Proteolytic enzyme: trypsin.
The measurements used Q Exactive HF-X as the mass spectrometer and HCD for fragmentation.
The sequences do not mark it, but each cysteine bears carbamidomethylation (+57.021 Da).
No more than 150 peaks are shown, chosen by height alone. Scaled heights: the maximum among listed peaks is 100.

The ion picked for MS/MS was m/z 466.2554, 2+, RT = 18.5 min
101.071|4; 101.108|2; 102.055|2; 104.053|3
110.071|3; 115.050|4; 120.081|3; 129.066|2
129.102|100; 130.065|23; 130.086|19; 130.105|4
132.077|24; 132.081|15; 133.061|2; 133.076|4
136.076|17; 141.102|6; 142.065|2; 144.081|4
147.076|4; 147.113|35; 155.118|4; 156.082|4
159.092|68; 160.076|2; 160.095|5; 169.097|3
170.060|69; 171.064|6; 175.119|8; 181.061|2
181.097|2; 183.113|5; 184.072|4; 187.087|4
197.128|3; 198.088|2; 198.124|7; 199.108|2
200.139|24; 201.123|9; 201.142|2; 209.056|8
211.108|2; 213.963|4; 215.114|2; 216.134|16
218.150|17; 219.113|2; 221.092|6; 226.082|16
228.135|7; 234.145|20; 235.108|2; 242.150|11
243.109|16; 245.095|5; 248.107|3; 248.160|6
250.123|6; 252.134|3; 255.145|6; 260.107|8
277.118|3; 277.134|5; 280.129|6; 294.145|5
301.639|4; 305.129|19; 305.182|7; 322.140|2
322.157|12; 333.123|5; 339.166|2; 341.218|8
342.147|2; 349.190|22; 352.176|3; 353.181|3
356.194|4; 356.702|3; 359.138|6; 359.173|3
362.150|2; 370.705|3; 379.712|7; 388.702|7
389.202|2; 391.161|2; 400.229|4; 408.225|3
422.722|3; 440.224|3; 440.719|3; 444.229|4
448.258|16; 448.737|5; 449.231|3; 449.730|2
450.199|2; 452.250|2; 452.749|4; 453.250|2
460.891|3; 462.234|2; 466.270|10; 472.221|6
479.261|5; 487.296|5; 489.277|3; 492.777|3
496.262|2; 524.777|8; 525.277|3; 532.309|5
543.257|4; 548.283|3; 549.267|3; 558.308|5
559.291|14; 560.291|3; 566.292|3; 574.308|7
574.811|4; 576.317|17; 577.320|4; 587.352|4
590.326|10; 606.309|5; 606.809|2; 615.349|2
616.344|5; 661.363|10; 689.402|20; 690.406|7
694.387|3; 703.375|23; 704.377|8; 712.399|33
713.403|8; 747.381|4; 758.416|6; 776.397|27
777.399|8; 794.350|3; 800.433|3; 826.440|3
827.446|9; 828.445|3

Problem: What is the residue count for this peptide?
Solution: 8 residues.

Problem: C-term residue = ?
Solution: Residue: lysine (K).

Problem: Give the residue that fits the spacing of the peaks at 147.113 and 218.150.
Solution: A residue mass of 71.037, that of alanine (A), matches the observed gap of 71.037.

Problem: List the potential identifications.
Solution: NQLQVMAK
Assignment confidence: 99%

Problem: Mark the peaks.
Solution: imm. Q at 101.071, imm. K at 101.108, imm. M at 104.053, y1-H2O at 129.102, y1-NH3 at 130.086, y1-H2O isotope at 130.105, y1 at 147.113, y2-H2O at 200.139, y2-NH3 at 201.123, y2-H2O isotope at 201.142, a2 at 215.114, y2 at 218.150, b2-NH3 at 226.082, b2 at 243.109, b3-NH3 at 339.166, y3 at 349.190, b3 at 356.194, y4 at 448.258, y5-NH3 at 559.291, y5-NH3 isotope at 560.291, b5-NH3 at 566.292, y5 at 576.317, y5 isotope at 577.320, y6 at 689.402, y6 isotope at 690.406, y7-NH3 at 800.433

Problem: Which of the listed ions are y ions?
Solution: y1, y2, y3, y4, y5 and y6.

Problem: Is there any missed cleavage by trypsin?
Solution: No missed sites.

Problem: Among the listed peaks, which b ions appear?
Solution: b2 and b3.

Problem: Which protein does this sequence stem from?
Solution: Uncharacterized protein (apoe.S, A0A974CCW9), residues 260 to 267.